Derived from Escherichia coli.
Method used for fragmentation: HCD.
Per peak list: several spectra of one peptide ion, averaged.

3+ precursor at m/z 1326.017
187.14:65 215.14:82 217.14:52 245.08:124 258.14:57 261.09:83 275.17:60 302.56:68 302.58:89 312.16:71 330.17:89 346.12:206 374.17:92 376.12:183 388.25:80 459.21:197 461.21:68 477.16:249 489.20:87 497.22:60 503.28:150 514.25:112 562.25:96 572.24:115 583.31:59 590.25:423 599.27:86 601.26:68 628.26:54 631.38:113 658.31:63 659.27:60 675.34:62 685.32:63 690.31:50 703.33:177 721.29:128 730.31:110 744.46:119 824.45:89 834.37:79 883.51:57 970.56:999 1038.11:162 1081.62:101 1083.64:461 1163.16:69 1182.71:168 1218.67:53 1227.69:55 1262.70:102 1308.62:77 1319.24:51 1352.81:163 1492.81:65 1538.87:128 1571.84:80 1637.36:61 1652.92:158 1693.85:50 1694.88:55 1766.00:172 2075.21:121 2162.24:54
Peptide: ITDEMLMSASEMLAQYSPLVLNGEGLVLPELKDIQK 0.99
PTMs: none | Calculated mass: 3975.0295 Da | Explained intensity: 83% | Residues whose order the peaks leave open: I1-T2, S8-A9, S10-M12, A14-Q15, P18-V20, G23-E24, G25-L26, P29-E30, Q35-K36
Peak annotations:
187.14  a2
215.14  b2
245.08  internal-DE
258.14  y2-NH3
261.09  internal-EM
275.17  y2
312.16  b3-H2O
330.17  b3
346.12  internal-TDE
374.17  internal-EML
376.12  internal-DEM
388.25  y3
459.21  b4
461.21  internal-SEML
477.16  internal-TDEM
489.20  internal-DEML
503.28  y4
562.25  a5
572.24  b5-H2O
583.31  internal-PELKD
590.25  b5
631.38  y5
675.34  a6
685.32  b6-H2O
703.33  b6
744.46  y6
834.37  b7
883.51  y16++
970.56  y8
1038.11  y19++
1081.62  y20++
1083.64  y9
1163.16  y21++
1182.71  y10
1218.67  y22-NH3++
1262.70  y23++
1319.24  y24++
1352.81  y12
1492.81  y27++
1538.87  y14
1571.84  y29++
1637.36  y30++
1652.92  y15
1766.00  y16
2075.21  y19
2162.24  y20